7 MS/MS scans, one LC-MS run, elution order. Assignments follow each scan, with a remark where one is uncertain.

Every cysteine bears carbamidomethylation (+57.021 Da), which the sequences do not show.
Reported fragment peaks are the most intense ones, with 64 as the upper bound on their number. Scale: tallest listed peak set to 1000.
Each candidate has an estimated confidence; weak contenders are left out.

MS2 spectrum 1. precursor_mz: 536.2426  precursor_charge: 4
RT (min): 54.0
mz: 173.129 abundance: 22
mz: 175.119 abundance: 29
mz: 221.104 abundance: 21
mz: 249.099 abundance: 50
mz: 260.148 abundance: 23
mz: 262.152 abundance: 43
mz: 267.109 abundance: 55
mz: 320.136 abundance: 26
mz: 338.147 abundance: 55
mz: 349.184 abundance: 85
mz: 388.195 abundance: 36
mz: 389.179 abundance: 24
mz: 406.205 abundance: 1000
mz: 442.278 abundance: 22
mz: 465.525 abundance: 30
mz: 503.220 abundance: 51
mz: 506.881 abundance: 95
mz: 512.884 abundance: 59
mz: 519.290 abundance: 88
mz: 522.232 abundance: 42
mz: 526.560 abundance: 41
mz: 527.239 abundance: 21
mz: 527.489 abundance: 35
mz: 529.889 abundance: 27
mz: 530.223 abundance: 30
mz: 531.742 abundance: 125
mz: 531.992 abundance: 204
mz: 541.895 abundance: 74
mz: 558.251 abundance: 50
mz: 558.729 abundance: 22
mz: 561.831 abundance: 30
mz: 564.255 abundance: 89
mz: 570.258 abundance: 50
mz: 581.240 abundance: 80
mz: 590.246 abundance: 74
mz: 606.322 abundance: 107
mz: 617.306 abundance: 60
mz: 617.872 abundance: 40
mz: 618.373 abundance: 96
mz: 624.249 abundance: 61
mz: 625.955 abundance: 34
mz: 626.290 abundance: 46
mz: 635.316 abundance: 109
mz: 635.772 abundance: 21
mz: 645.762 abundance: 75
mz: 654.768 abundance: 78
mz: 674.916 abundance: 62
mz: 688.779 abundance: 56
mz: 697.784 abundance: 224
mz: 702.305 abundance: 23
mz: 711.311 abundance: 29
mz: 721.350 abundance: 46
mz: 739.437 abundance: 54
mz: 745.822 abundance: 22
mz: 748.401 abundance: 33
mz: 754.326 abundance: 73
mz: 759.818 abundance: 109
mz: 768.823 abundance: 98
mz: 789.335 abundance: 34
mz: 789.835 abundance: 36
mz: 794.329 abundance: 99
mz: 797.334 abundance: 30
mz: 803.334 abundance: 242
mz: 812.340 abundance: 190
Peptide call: EHAPSIIFMDEIDSIGSSR + a calcium ion in place of two protons (+37.947 Da) (site open) (prob. 0.90)
Fragment annotation: 175.119 y1 | 262.152 y2 | 349.184 y3 | 406.205 y4 | 519.290 y5 | 260.148 y5++ | 606.322 y6 | 721.350 y7 | 558.729 y10++ | 624.249 y11++ | 697.784 y12++ | 754.326 y13++ | 267.109 b2 | 338.147 b3 | 522.232 b5 | 635.316 b6 | 748.401 b7 | 654.768 b11++ | 711.311 b12++ | 768.823 b13++ | 812.340 b14++ | 388.195 y4-H2O | 389.179 y4-NH3 | 688.779 y12-H2O++ | 249.099 b2-H2O | 320.136 b3-H2O | 617.306 b6-H2O | 645.762 b11-H2O++ | 702.305 b12-H2O++ | 759.818 b13-H2O++ | 803.334 b14-H2O++ | 531.742 prec-H2O++++ | 531.992 prec-NH3++++

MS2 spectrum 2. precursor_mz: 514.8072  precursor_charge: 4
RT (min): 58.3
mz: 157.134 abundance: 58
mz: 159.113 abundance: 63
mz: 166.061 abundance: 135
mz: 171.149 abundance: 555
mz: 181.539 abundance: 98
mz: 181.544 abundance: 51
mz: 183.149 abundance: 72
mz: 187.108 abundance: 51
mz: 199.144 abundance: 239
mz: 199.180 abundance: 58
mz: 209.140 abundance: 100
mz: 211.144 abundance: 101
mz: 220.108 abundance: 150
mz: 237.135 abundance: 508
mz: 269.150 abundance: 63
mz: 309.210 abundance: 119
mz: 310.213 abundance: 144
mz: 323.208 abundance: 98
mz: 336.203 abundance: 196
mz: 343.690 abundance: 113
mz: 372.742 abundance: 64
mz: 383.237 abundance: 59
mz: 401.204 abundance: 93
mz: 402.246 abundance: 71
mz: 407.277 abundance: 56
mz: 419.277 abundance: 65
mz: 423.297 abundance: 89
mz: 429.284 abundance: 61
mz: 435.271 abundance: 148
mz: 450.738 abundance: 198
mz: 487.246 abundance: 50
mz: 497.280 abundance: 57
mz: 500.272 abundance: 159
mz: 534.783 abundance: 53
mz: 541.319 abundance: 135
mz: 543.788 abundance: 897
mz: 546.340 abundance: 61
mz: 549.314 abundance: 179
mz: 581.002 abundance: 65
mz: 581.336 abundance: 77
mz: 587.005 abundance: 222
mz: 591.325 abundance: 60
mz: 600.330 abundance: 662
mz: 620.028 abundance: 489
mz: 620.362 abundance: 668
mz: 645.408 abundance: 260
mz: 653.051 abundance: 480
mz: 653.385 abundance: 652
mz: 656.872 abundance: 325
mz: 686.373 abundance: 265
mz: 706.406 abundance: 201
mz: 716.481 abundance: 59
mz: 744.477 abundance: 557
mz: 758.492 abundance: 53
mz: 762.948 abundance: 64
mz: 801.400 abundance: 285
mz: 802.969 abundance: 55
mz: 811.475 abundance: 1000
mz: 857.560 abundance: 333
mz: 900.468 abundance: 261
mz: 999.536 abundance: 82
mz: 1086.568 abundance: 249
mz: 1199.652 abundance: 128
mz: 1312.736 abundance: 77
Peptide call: VVVHPLVLLSVVDHFNRI (prob. 0.99)
Fragment annotation: 402.246 y3 | 549.314 y4 | 686.373 y5 | 343.690 y5++ | 801.400 y6 | 401.204 y6++ | 900.468 y7 | 450.738 y7++ | 999.536 y8 | 500.272 y8++ | 1086.568 y9 | 543.788 y9++ | 1199.652 y10 | 600.330 y10++ | 1312.736 y11 | 656.872 y11++ | 706.406 y12++ | 762.948 y13++ | 811.475 y14++ | 541.319 y14+++ | 587.005 y15+++ | 620.028 y16+++ | 653.051 y17+++ | 199.144 b2 | 435.271 b4 | 645.408 b6 | 323.208 b6++ | 744.477 b7 | 372.742 b7++ | 857.560 b8 | 429.284 b8++ | 534.783 y9-H2O++ | 591.325 y10-H2O++ | 802.969 y14-NH3++ | 171.149 a2 | 407.277 a4 | 716.481 a7 | 159.113 int SV-CO | 183.149 int PL-CO | 187.108 int SV | 209.140 int VH-CO | 211.144 int PL | 237.135 int VH | 310.213 int PLV | 336.203 int VVH | 423.297 int PLVL | 620.362 y16+++ M+1 | 653.385 y17+++ M+1

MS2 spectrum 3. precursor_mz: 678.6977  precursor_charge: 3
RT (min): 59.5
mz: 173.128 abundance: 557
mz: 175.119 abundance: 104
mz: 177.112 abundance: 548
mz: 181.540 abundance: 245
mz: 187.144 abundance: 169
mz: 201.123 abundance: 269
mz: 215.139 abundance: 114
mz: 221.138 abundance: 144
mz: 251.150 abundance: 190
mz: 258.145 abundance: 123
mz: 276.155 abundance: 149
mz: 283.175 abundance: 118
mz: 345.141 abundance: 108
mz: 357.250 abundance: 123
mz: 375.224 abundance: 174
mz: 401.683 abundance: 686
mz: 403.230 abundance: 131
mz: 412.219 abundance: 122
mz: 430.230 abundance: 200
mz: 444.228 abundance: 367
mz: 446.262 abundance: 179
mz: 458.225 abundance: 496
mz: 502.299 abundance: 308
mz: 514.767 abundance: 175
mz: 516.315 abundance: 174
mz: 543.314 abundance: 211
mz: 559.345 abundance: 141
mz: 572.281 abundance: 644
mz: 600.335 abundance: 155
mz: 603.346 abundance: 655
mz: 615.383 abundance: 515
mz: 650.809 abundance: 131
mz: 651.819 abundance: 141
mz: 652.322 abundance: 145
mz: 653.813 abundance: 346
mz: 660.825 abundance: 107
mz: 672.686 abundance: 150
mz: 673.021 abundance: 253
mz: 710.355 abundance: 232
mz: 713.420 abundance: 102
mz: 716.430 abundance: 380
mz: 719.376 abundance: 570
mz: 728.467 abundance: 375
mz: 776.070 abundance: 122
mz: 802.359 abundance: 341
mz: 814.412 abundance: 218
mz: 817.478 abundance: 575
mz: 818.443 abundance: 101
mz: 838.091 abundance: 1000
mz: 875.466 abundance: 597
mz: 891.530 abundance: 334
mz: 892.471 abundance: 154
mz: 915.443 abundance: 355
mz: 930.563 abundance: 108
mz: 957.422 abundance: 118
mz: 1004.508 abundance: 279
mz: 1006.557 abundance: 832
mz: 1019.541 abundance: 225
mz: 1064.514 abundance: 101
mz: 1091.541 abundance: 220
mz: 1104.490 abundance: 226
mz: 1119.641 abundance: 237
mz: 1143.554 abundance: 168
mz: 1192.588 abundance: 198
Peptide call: IHANHGGDIIDYLLNQLK (prob. 0.90)
Fragment annotation: 502.299 y4 | 615.383 y5 | 728.467 y6 | 891.530 y7 | 1006.557 y8 | 1119.641 y9 | 892.471 y16++ | 251.150 b2 | 802.359 b8 | 401.683 b8++ | 915.443 b9 | 458.225 b9++ | 514.767 b10++ | 1143.554 b11 | 572.281 b11++ | 653.813 b12++ | 710.355 b13++ | 673.021 prec-NH3+++

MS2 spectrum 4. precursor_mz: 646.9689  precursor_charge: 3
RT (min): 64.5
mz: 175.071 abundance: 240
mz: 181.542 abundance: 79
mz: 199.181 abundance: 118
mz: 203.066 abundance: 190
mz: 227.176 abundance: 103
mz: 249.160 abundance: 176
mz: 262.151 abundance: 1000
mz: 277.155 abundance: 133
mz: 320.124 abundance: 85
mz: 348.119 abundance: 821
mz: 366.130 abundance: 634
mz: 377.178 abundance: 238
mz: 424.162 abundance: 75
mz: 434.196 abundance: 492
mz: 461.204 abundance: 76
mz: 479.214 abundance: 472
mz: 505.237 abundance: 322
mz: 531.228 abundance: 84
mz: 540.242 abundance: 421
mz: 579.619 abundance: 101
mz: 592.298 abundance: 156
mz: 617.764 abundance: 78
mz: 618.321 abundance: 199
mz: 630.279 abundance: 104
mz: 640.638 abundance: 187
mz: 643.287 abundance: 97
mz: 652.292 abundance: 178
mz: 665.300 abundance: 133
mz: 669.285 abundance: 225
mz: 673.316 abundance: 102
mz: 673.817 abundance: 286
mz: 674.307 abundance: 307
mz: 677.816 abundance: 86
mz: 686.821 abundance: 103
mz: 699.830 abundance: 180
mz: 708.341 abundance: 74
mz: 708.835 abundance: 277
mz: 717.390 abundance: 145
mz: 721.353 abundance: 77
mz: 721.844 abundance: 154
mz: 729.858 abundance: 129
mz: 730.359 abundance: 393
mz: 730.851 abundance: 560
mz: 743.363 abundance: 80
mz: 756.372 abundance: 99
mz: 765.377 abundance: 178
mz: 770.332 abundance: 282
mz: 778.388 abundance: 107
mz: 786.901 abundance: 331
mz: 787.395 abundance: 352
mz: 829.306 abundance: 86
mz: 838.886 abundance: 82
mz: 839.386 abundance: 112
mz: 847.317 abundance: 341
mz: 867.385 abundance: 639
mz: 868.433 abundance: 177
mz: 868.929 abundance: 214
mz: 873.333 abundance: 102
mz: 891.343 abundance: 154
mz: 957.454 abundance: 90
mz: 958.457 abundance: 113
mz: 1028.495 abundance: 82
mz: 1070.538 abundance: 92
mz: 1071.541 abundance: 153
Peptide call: DSYLILETLPTEYDSR with an aluminium ion in place of three protons (+23.958 Da) (unlocalised) (prob. 0.90)
Fragment annotation: 262.151 y2 | 377.178 y3 | 540.242 y4 | 669.285 y5 | 770.332 y6 | 867.385 y7 | 434.196 y7++ | 617.764 y10++ | 674.307 y11++ | 730.851 y12++ | 787.395 y13++ | 579.619 y14+++ | 203.066 b2 | 366.130 b3 | 479.214 b4 | 592.298 b5 | 665.300 y11-H2O++ | 721.844 y12-H2O++ | 778.388 y13-H2O++ | 348.119 b3-H2O | 461.204 b4-H2O | 175.071 a2 | 199.181 int LI-CO | 227.176 int LI | 249.160 int YL-CO | 277.155 int YL

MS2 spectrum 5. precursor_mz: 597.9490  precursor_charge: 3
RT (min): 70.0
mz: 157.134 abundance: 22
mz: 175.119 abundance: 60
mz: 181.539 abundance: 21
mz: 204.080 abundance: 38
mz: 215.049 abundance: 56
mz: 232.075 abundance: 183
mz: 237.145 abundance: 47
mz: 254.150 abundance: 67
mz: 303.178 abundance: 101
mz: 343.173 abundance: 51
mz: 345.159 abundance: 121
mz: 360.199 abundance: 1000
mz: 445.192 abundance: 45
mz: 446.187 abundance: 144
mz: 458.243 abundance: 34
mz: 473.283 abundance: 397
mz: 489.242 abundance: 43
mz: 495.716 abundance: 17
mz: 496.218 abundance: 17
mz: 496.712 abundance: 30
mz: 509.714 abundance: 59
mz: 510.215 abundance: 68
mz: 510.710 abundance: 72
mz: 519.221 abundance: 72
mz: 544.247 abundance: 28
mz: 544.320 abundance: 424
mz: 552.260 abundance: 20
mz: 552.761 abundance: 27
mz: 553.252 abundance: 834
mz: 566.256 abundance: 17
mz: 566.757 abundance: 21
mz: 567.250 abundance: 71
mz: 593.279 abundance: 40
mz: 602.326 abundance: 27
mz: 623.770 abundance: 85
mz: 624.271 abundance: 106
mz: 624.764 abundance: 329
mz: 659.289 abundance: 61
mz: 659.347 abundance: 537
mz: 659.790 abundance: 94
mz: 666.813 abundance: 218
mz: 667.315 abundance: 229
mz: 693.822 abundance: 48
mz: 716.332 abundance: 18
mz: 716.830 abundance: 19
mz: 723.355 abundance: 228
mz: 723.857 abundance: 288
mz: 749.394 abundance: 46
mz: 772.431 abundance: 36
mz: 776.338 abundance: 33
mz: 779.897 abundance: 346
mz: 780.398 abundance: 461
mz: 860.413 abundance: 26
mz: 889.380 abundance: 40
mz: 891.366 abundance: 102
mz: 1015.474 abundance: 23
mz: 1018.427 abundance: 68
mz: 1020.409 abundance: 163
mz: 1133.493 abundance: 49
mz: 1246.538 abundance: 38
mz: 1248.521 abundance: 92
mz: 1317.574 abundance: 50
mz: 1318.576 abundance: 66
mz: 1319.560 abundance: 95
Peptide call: ACLIFFDEIDAIGGAR, carrying an aluminium ion in place of three protons (+23.958 Da) at an undetermined site (prob. 0.90)
Fragment annotation: 175.119 y1 | 303.178 y3 | 360.199 y4 | 473.283 y5 | 237.145 y5++ | 544.320 y6 | 659.347 y7 | 772.431 y8 | 232.075 b2 | 345.159 b3 | 458.243 b4 | 891.366 b7 | 1020.409 b8 | 1133.493 b9 | 1248.521 b10 | 1319.560 b11 | 343.173 y4-NH3 | 1317.574 y12-NH3 | 659.289 y12-NH3++ | 204.080 a2 | 659.790 y12-NH3++ M+1 | 1318.576 y12-NH3 M+1

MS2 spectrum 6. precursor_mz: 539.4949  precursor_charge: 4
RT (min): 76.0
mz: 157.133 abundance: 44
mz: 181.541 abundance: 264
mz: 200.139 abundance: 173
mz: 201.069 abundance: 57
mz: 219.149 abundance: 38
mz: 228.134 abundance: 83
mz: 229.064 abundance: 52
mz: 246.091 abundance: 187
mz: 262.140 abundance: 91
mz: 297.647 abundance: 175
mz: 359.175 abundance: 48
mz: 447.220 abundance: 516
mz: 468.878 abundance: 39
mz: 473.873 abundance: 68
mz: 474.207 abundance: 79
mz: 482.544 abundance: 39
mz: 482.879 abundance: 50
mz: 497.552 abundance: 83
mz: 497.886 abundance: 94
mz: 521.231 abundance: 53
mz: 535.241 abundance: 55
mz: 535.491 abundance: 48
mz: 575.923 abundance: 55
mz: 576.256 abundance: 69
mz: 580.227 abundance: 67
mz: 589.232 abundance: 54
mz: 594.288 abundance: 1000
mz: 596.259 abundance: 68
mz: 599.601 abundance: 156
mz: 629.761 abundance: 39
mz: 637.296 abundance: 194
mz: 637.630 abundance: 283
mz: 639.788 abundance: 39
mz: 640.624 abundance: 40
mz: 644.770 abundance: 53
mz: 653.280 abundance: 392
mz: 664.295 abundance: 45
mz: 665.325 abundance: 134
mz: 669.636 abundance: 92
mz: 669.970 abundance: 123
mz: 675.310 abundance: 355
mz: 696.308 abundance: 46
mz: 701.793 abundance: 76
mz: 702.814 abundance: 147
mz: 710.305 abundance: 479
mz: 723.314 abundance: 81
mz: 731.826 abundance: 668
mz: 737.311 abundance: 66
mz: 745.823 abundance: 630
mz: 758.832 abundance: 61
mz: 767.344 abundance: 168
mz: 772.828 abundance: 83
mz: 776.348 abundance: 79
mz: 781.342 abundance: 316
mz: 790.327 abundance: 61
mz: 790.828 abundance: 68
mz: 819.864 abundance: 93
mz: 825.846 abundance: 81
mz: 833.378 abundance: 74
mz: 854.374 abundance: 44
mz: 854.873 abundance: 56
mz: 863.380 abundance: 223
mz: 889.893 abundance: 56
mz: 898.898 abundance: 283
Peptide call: unidentified

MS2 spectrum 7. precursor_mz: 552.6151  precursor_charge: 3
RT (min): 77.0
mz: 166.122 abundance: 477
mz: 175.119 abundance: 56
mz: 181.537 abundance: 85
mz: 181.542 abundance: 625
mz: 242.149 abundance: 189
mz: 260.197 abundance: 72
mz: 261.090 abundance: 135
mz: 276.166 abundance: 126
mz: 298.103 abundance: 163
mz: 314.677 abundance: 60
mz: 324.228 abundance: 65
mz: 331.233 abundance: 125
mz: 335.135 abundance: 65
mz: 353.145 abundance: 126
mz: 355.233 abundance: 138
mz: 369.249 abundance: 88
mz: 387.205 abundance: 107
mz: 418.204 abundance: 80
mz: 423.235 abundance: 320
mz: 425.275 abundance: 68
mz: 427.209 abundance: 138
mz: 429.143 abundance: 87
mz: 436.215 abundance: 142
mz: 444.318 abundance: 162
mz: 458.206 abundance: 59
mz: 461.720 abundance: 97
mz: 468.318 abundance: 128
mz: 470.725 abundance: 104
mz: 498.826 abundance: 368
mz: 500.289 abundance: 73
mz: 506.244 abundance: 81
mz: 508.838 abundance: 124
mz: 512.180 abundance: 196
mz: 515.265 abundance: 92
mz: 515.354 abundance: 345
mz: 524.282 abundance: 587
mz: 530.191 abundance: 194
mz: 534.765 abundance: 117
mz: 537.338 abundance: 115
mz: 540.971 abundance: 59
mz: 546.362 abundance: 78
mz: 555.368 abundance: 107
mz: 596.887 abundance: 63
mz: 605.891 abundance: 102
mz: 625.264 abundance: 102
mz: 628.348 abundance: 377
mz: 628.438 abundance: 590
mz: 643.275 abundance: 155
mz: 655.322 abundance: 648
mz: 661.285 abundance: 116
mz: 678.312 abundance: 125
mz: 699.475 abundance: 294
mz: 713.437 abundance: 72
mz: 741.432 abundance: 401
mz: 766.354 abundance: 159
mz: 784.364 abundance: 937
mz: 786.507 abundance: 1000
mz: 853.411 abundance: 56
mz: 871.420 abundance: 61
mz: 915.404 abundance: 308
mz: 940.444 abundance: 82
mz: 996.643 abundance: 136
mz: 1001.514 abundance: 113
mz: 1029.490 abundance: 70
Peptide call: IQLLCLMEMTFTR (prob. 0.99)
Fragment annotation: 175.119 y1 | 276.166 y2 | 423.235 y3 | 524.282 y4 | 655.322 y5 | 784.364 y6 | 915.404 y7 | 458.206 y7++ | 242.149 b2 | 355.233 b3 | 468.318 b4 | 628.348 b5 | 741.432 b6 | 1001.514 b8 | 766.354 y6-H2O | 713.437 a6 | 387.205 int LLC | 500.289 int LLCL | 515.265 int QLLC

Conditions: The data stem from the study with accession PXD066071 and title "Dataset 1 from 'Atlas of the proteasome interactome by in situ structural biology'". The biological material was derived from Homo sapiens. In situ photo-crosslinking (SDA, UV) of HCT116 cells with a tagged proteasome subunit, followed by pull-down and crosslinking mass spectrometry to map proteasome interactions. These runs are size-exclusion fractions of enriched crosslinked peptides from the 26S proteasome, measured with a BoxCar method. Sample details: treatment: in situ SDA crosslinking with UV; fraction: SEC fraction 7. The peptides come from proteins digested with trypsin. Instrument = Orbitrap Eclipse.